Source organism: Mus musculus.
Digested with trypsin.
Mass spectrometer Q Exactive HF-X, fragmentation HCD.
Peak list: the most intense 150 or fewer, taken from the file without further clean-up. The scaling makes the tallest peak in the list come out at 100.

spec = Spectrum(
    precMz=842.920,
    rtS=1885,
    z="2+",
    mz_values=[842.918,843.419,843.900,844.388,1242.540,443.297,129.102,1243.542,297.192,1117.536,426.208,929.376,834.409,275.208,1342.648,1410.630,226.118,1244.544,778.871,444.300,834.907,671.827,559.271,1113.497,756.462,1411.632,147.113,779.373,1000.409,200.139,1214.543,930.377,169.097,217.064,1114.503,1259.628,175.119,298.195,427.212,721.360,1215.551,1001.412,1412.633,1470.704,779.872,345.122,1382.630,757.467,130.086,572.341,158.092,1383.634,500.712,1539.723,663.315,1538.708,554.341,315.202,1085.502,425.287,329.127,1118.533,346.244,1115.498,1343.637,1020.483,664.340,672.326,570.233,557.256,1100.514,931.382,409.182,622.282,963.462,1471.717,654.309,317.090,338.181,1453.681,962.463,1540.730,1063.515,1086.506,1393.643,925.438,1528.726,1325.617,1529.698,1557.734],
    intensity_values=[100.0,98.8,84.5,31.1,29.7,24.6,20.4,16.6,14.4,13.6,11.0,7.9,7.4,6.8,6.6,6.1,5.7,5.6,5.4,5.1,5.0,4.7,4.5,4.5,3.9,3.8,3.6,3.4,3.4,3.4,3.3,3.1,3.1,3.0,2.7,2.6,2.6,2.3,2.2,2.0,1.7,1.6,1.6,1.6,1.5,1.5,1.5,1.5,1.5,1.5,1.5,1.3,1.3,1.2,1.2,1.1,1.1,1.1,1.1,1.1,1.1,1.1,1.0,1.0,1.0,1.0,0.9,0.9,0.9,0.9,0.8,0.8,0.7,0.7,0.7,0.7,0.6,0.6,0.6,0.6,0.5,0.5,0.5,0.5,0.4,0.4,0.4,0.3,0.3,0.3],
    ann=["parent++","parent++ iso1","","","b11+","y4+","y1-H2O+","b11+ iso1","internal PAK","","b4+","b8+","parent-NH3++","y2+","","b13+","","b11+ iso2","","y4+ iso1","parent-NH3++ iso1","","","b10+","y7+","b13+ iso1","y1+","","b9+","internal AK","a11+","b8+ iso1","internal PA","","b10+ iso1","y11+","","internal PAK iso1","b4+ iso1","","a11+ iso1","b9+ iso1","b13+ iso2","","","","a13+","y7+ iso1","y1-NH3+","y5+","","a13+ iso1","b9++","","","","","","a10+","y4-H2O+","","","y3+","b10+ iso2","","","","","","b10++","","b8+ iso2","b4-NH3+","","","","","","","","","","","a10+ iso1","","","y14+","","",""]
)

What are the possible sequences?
RGPDQMEDALEPAKK
Match probability: 99%

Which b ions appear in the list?
b4, b8, b9, b10, b11 and b13.

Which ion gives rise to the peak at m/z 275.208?
m/z 275.208 is y2+: the last 2 residues (KK), charge 1+.

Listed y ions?
y1, y2, y3, y4, y5, y7, y11 and y14.

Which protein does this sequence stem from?
Kinesin-like protein KIFC1 (Kifc1, Q9QWT9), residues 39 to 53; number of other genes with the same peptide: 2.